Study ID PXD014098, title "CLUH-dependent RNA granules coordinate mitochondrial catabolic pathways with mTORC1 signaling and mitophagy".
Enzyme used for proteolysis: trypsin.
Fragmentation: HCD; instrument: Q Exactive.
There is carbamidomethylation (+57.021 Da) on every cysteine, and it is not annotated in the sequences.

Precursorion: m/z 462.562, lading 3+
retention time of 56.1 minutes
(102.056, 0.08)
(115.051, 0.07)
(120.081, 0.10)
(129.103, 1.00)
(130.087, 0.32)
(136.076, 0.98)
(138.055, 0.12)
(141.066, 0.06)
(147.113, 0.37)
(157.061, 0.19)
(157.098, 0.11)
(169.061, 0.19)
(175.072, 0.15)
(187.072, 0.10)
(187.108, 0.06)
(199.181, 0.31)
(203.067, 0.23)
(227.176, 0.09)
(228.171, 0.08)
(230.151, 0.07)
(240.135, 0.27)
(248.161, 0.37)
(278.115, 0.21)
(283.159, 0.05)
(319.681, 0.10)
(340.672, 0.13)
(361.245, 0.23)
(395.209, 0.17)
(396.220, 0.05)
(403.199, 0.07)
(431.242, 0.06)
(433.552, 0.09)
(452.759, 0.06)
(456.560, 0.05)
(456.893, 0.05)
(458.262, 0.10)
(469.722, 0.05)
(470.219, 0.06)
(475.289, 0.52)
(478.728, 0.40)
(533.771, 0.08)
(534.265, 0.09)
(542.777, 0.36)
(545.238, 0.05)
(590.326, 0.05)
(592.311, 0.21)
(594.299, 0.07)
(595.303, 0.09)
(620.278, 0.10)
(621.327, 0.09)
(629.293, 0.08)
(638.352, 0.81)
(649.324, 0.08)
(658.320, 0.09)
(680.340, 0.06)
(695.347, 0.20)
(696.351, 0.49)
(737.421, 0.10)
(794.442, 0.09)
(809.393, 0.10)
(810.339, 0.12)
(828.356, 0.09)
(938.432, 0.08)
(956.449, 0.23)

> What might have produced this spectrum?
SDVKFEDRFDK - 99%

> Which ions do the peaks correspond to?
102.06 is immonium E; 120.08 is immonium F; 129.10 is y1-H2O; 130.09 is y1-NH3; 147.11 is y1; 175.07 is a2; 203.07 is b2; 283.16 is y4^2; 340.67 is y5^2; 395.21 is y9^3; 433.55 is y10^3; 456.56 is parent-H2O^3; 456.89 is parent-H2O^3 13C; 469.72 is y7-H2O^2; 470.22 is y7-NH3^2; 478.73 is y7^2; 533.77 is y8-H2O^2; 534.27 is y8-NH3^2; 542.78 is y8^2; 592.31 is y9^2; 680.34 is y5; 938.43 is y7-H2O; 956.45 is y7
Apparently also in the isolation window: EGVYNLTK/2 at m/z 462.25, with 187.07 is b2; 248.16 is y2; 361.25 is y3; 475.29 is y4; 638.35 is y5; 737.42 is y6; 794.44 is y7